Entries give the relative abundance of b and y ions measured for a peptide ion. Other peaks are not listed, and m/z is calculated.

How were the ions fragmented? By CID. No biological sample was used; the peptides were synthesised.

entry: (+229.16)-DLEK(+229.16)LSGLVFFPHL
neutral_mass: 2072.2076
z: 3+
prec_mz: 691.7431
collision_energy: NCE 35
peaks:
269.16[90] "y2"
345.20[30] "b1"
366.21[230] "y3"
458.28[10] "b2"
472.79[50] "b4^2"
513.28[30] "y4"
529.34[50] "b5^2"
572.85[60] "b6^2"
587.32[40] "b3"
601.36[180] "b7^2"
657.91[320] "b8^2"
660.35[40] "y5"
707.44[539] "b9^2"
743.95[30] "y11^2"
759.42[30] "y6"
780.97[999] "b10^2"
854.51[959] "b11^2"
865.02[30] "y13^2"
903.03[20] "b12^2"
929.52[10] "y8"
971.56[10] "b13^2"

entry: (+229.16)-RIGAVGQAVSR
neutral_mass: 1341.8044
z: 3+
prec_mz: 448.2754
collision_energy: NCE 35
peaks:
175.12[500] "y1"
386.27[250] "b1"
392.26[500] "b6^2"
432.26[749] "y4"
456.28[250] "b7^2"
491.80[999] "b8^2"
541.34[500] "b9^2"
584.85[500] "b10^2"
617.34[500] "y6"

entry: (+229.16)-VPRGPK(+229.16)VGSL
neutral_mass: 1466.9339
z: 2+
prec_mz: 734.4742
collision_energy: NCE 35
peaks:
329.24[549] "b1"
443.78[10] "y7^2"
547.37[320] "b6^2"
570.36[629] "y9^2"
582.39[350] "b3"
596.90[330] "b7^2"
625.41[260] "b8^2"
639.41[70] "b4"
668.93[559] "b9^2"
829.53[140] "y6"
886.56[400] "y7"
1042.66[20] "y8"
1093.72[10] "b6"
1139.71[999] "y9"

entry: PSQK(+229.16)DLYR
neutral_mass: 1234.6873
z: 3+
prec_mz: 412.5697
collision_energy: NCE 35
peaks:
175.12[30] "y1"
185.09[50] "b2"
313.15[30] "b3"
335.71[220] "b4^2"
338.18[100] "y2"
393.22[260] "b5^2"
449.76[40] "b6^2"
451.27[180] "y3"
462.28[290] "y5^2"
526.31[659] "y6^2"
531.30[40] "b7^2"
566.29[180] "y4"
569.82[999] "y7^2"

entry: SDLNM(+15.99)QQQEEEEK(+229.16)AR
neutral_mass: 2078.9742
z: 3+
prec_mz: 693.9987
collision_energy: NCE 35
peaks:
203.07[13] "b2"
246.16[38] "y2"
302.21[89] "y3^2"
316.15[51] "b3"
366.73[139] "y4^2"
430.19[63] "b4"
431.25[164] "y5^2"
495.77[291] "y6^2"
560.30[493] "y7^2"
577.23[126] "b5"
603.41[25] "y3"
624.33[645] "y8^2"
705.29[38] "b6"
752.38[999] "y10^2"
825.90[936] "y11^2"
833.35[101] "b7"
882.92[847] "y12^2"
917.92[51] "b13^2"
939.46[101] "y13^2"
953.44[89] "b14^2"
961.40[38] "b8"
1090.45[38] "b9"
1219.49[13] "b10"

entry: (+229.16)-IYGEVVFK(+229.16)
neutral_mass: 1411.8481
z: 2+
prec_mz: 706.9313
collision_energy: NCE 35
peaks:
343.25[480] "b1"
376.28[250] "y1"
506.32[300] "b2"
523.34[579] "y2"
535.81[10] "y7^2"
563.34[100] "b3"
622.41[440] "y3"
692.38[430] "b4"
721.48[360] "y4"
791.45[410] "b5"
850.52[120] "y5"
890.52[440] "b6"
907.55[450] "y6"
1037.59[190] "b7"
1070.61[999] "y7"

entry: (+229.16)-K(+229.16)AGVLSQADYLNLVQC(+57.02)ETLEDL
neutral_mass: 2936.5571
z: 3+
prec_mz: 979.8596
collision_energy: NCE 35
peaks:
358.25[29] "b3^2"
376.17[29] "y3"
407.78[44] "b4^2"
464.32[59] "b5^2"
489.26[29] "y4"
507.84[29] "b6^2"
571.87[88] "b7^2"
587.43[44] "b1"
590.30[29] "y5"
607.39[118] "b8^2"
658.47[29] "b2"
664.90[309] "b9^2"
719.35[29] "y6"
746.43[382] "b10^2"
802.97[999] "b11^2"
814.56[29] "b4"
860.00[455] "b12^2"
879.38[220] "y7"
916.54[808] "b13^2"
927.64[103] "b5"
966.07[735] "b14^2"
1007.43[426] "y8"
1030.10[764] "b15^2"
1106.50[309] "y9"
1110.12[235] "b16^2"
1142.73[15] "b7"
1174.64[367] "b17^2"
1219.59[162] "y10"
1225.16[132] "b18^2"
1281.70[500] "b19^2"
1328.79[29] "b9"
1333.63[220] "y11"
1346.22[279] "b20^2"
1403.74[44] "b21^2"
1446.71[73] "y12"
1609.78[29] "y13"

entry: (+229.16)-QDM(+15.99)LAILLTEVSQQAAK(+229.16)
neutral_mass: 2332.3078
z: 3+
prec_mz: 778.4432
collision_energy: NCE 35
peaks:
376.28[999] "y1"
387.74[29] "y5^2"
447.31[885] "y2"
473.26[29] "b2"
518.35[685] "y3"
545.31[57] "y8^2"
595.83[86] "y9^2"
620.29[57] "b3"
646.41[428] "y4"
652.37[29] "y10^2"
708.92[257] "y11^2"
733.38[114] "b4"
765.46[57] "y12^2"
800.98[29] "y13^2"
804.41[171] "b5"
861.50[285] "y6"
917.50[314] "b6"
960.57[114] "y7"
988.55[86] "y16^2"
1030.58[171] "b7"
1089.61[371] "y8"
1143.66[228] "b8"
1244.71[57] "b9"
1373.75[57] "b10"
1472.82[86] "b11"

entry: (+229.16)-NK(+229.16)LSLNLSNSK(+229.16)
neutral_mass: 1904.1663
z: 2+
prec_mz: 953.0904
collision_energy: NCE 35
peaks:
344.21[34] "b1"
376.28[261] "y1"
463.31[272] "y2"
564.86[79] "b6^2"
577.35[295] "y3"
621.40[57] "b7^2"
664.38[647] "y4"
664.92[182] "b8^2"
701.47[647] "b2"
721.94[125] "b9^2"
765.46[159] "b10^2"
777.47[307] "y5"
781.49[443] "y10^2"
814.56[568] "b3"
891.51[636] "y6"
901.59[352] "b4"
1004.59[352] "y7"
1014.67[352] "b5"
1091.63[999] "y8"
1128.71[556] "b6"
1204.71[601] "y9"
1241.80[545] "b7"
1328.83[250] "b8"
1442.87[409] "b9"
1529.91[204] "b10"
1561.97[148] "y10"

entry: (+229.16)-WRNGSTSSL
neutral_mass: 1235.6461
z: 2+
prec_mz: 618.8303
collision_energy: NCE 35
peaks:
219.13[200] "y2"
306.17[50] "y3"
372.21[150] "b4^2"
407.21[250] "y4"
416.25[450] "b1"
466.25[450] "b6^2"
509.77[649] "b7^2"
553.28[999] "b8^2"
572.35[250] "b2"
686.39[100] "b3"
743.42[50] "b4"
821.41[250] "y8"
830.45[100] "b5"
931.49[100] "b6"
1018.53[150] "b7"
1105.56[50] "b8"

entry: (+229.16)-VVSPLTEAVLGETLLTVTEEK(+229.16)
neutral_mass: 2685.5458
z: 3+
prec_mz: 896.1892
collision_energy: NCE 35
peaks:
376.28[438] "y1"
428.31[35] "b2"
505.32[701] "y2"
515.34[35] "b3"
634.36[596] "y3"
724.91[18] "y11^2"
725.48[18] "b5"
735.41[999] "y4"
781.45[18] "y12^2"
826.52[18] "b6"
830.98[18] "y13^2"
834.48[368] "y5"
866.50[35] "y14^2"
935.52[421] "y6"
955.57[35] "b7"
1048.61[228] "y7"
1125.67[140] "b9"
1161.69[53] "y8"
1238.76[140] "b10"
1262.74[18] "y9"
1295.78[18] "b11"
1424.82[53] "b12"
1525.87[35] "b13"
1638.95[35] "b14"
1752.04[35] "b15"